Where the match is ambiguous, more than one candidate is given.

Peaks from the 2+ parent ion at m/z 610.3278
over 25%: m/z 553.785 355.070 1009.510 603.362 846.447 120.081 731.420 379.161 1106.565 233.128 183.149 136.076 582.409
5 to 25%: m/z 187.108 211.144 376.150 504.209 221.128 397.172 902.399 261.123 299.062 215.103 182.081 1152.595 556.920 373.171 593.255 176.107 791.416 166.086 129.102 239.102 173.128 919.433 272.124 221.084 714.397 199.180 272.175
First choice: LPYDQPLRAF
Confidence in the match: secure
Molecular formula: C58H86N14O15; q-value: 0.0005; Protein: Probable serine carboxypeptidase CPVL (CPVL, Q9H3G5); Residues whose order the peaks leave open: P6-A9
Peaks accounted for: 120.08 immonium F; 136.08 immonium Y; 166.09 y1; 183.15 a2; 211.14 b2; 233.13 int. PY-CO; 261.12 int. PY; 376.15 int. PYD; 504.21 int. PYDQ; 553.79 y9++; 603.36 y5; 714.40 y6-NH3; 731.42 y6; 846.45 y7; 1009.51 y8; 1106.57 y9

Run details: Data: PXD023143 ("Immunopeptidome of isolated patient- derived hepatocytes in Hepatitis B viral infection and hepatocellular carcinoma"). The sample is from Homo sapiens. The peptides were not produced by a protease digestion step. Setup: Orbitrap Fusion Lumos, HCD.